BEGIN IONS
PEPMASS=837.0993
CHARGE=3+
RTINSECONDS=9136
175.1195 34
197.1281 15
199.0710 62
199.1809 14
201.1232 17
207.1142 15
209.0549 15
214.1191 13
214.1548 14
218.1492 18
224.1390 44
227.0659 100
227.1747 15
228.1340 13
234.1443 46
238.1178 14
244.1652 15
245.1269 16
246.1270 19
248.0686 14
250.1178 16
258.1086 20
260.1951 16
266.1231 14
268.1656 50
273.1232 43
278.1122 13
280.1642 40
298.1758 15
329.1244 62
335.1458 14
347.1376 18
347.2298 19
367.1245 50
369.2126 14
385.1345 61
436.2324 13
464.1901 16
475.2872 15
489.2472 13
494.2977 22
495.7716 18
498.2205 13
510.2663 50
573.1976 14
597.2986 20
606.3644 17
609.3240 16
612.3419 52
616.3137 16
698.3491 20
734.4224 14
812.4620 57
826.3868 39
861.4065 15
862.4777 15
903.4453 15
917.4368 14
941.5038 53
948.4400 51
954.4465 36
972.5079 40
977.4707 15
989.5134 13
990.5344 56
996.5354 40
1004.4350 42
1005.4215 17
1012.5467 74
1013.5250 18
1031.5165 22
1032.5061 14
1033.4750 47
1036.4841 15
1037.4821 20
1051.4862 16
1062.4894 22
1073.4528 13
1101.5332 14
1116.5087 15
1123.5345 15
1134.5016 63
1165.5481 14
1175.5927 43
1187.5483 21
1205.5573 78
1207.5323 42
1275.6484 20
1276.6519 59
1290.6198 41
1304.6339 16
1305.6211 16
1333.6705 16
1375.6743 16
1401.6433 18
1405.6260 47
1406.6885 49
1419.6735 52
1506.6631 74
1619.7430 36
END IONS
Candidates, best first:
* HLEILQQQLLQEQAM[+15.9949]LLEC[+57.0215]R [good]
Chemical formula: C107H181N31O34S2 | Mass error: -2.7 ppm | Intensity explained: 11% | Bonds covered: 10 of 19
Peak identities: y1 175.1195; y2 335.1458; y3 464.1901; y8 1036.4841; y9 1165.5481; y11 1406.6885; b5 606.3644; b6 734.4224; b7 862.4777; b8 990.5344; b8(2+) 495.7716; y9-CH4SO 1101.5332; b8-H2O 972.5079

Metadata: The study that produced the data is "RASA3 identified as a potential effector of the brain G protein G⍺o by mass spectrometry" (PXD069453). Sample organism: Mus musculus. The sample: material: whole brain lysate immunoprecipitate; treatment: anti-Gαo IP, GDP; dose: 100 µM nucleotide; extract: gel plug in-gel tryptic digest. Cleavage enzyme: trypsin. The instrument in this experiment was Q Exactive Plus.